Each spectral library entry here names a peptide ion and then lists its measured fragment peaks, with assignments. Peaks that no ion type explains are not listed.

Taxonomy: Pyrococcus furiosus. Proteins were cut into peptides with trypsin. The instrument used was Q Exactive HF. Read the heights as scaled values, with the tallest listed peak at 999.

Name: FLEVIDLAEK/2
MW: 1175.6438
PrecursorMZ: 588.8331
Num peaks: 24
120.081 999 immonium F
129.102 51 y1-H2O
147.112 44 y1
185.165 164 VI-CO internal
201.124 71 EV-CO internal
213.160 31 VI internal
215.138 28 LE-CO internal
229.118 144 EV internal
233.165 570 a2
243.135 25 LE internal
258.144 31 y2-H2O
261.159 216 b2
276.155 35 y2
300.157 29 DLA internal
328.188 132 VID internal
342.203 52 LEV internal
347.192 73 y3
429.199 28 DLAE internal
457.228 54 EVID internal
460.278 48 y4
575.293 46 y5
688.390 62 y6
787.464 44 y7
916.497 137 y8
Match confidence: highly likely, 90%

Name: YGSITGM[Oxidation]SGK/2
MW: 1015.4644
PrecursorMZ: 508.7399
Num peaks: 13
129.102 218 y1-H2O
130.086 64 y1-NH3
136.076 999 immonium Y
147.113 69 y1
193.098 51 a2
221.092 248 b2
290.113 79 b3-H2O
308.125 94 b3
418.207 63 y9-H2O 2+
431.222 70 y5-CH4SO
495.221 103 y5
532.271 237 y6-CH4SO
596.275 355 y6
Match confidence: almost certain, 99%

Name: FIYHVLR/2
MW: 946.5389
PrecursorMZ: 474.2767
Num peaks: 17
110.072 311 immonium H
112.087 36 immonium R-NH3
120.081 999 immonium F
136.076 365 immonium Y
175.119 417 y1
233.165 676 a2
237.135 53 HV internal
261.160 121 b2
262.669 306 y4 2+
273.135 48 YH-CO internal
288.203 83 y2
301.129 221 YH internal
344.202 69 y5 2+
387.270 266 y3
400.196 126 YHV internal
524.329 350 y4
687.394 629 y5
Match confidence: almost certain, 99%

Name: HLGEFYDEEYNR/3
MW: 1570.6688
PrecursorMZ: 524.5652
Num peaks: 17
110.072 230 immonium H
112.088 44 immonium R-NH3
120.081 185 immonium F
136.076 999 immonium Y
175.119 208 y1
217.083 47 DE-CO internal
223.155 71 a2
245.078 50 DE internal
251.151 190 b2
272.133 37 y2-NH3
437.215 185 b4
452.223 220 y3
556.292 51 a5
581.269 145 y4
584.282 214 b5
710.306 133 y5
825.336 76 y6
Match confidence: almost certain, 99%

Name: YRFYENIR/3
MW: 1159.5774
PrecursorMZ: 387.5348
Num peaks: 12
120.081 193 immonium F
136.076 999 immonium Y
175.119 459 y1
288.203 125 y2
303.145 260 b2-NH3
320.171 315 b2
385.222 60 y3-NH3
402.247 246 y3
439.245 118 a3
467.242 204 b3
513.281 57 y4-H2O
531.289 91 y4
Match confidence: almost certain, 99%